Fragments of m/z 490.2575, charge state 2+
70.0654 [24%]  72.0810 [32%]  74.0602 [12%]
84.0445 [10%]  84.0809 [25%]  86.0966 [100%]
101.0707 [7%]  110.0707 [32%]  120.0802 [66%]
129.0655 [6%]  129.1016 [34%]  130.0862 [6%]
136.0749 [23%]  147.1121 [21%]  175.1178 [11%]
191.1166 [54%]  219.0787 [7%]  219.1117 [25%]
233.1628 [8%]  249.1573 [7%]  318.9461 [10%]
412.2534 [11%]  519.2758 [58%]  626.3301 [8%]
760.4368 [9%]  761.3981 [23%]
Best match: AFLEPSTSK
Assignment confidence: 0.90
Chemical formula: C44H70N10O15 | Matched intensity: 73% | Bond coverage: 3 of 8 | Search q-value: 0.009 | Measured neutral mass: 978.500 Da | Residues the ladder does not order: A1-F2, L3-E4, P5-S8
Identified fragments: 86.0966: Imm-L/I, 120.0802: Imm-F, 519.2758: y5, 191.1166: a2, 129.1016: y1-H2O, 84.0809: Imm-K-NH3, 219.1117: b2, 70.0654: Imm-P, 761.3981: y7, 147.1121: y1, 74.0602: Imm-T, 84.0445: Imm-E-H2O, 130.0862: y1-NH3

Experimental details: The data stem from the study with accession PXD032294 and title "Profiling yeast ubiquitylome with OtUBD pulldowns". The origin of the sample is Saccharomyces cerevisiae. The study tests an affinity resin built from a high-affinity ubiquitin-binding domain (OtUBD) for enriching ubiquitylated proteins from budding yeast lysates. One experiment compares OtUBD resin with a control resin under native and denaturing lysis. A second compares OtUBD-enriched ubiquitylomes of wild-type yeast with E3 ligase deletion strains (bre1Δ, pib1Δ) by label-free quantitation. Experimental condition: material: whole cell lysate, affinity pulldown eluate; medium: YPD; time: mid-exponential phase. Proteins were subjected to digestion with trypsin. Instrument used: Q Exactive.